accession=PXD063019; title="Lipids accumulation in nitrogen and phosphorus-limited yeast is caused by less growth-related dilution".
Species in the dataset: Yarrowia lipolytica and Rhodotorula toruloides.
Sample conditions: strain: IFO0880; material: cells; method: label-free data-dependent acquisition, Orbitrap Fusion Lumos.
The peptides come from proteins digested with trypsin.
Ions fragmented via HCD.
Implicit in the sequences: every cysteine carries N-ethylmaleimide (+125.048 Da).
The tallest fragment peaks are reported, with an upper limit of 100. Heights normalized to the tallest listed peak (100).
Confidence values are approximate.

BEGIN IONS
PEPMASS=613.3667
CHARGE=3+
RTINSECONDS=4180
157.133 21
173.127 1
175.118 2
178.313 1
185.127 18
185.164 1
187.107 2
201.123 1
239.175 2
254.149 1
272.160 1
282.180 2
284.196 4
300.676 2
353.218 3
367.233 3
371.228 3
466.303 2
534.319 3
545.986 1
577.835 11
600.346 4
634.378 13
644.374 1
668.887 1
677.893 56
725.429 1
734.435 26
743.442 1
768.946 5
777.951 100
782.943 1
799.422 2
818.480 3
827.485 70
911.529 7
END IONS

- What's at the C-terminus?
  Arginine, symbol R.

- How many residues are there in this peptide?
  A total of 17 residues.

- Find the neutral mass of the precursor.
  In daltons, 1837.078, from (m/z − 1.00728) × 3.

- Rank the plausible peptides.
  ALVSLSLSRPLTPSQLR, 99%

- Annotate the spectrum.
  {"175.118": "y1", "600.346": "y5", "300.676": "y5^2", "911.529": "y8", "534.319": "y9^2", "577.835": "y10^2", "634.378": "y11^2", "677.893": "y12^2", "734.435": "y13^2", "777.951": "y14^2", "827.485": "y15^2", "185.127": "b2", "284.196": "b3", "371.228": "b4", "668.887": "y12-H2O^2", "725.429": "y13-H2O^2", "768.946": "y14-H2O^2", "818.480": "y15-H2O^2", "353.218": "b4-H2O", "466.303": "b5-H2O", "157.133": "a2", "173.127": "internal SL-CO", "187.107": "internal VS", "201.123": "internal SL"}

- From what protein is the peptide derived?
  assimilatory sulfite reductase (NADPH) (FGENESH: predicted gene_1.333, A0A0K3C730, Rhodotorula toruloides), residues 415 to 431; the same sequence is also encoded elsewhere (other genes: 1).

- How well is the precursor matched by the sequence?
  That is an error of -0.1 ppm, since the calculated m/z is 613.3668.

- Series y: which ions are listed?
  y1, y5, y8, y9, y10, y11, y12, y13, y14 and y15.

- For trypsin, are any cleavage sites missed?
  No missed sites.